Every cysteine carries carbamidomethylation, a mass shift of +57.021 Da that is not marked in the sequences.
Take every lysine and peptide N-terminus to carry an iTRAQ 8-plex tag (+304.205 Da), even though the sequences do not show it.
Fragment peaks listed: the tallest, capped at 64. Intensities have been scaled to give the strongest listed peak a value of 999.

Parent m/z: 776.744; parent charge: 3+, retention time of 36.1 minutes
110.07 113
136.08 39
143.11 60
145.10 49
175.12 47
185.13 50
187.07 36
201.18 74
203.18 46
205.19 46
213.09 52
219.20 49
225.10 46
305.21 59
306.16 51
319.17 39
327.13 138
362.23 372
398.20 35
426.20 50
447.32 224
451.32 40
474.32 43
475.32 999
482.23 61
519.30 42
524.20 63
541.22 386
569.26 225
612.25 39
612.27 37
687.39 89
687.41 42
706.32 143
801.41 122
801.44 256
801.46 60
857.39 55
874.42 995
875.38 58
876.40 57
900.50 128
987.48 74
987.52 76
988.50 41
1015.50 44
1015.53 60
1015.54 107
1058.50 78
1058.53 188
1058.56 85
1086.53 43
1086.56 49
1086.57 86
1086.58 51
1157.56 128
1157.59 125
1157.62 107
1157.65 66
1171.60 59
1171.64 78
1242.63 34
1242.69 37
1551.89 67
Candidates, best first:
* GIPDNVDAALALPAHSYSGR	99%
Theoretical neutral mass: 2327.2177 Da; Intensity explained: 73%; Backbone bonds with an ion: 17 of 19; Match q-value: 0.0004; Species: Felis catus
Peak assignments: 110.07 (immonium H) | 136.08 (immonium Y) | 175.12 (y_1) | 185.13 (internal AL) | 213.09 (internal PD) | 225.10 (internal HS) | 305.21 (whole tag) | 306.16 (internal PAH) | 319.17 (y_3) | 327.13 (internal PDN) | 362.23 (b_1) | 426.20 (internal PDNV) | 447.32 (a_2) | 475.32 (b_2) | 482.23 (y_4) | 541.22 (internal PDNVD) | 569.26 (y_5) | 687.39 (b_4) | 706.32 (y_6) | 801.44 (b_5) | 857.39 (y_8-NH3) | 874.42 (y_8) | 900.50 (b_6) | 987.48 (y_9) | 1015.54 (b_7) | 1058.53 (y_10) | 1086.57 (b_8) | 1157.62 (b_9) | 1171.64 (y_11) | 1242.63 (y_12) | 1551.89 (b_13)

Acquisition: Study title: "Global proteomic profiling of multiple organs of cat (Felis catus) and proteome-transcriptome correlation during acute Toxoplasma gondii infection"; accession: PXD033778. The analysed material came from Felis catus. Digestion: trypsin. Measured on TripleTOF 5600.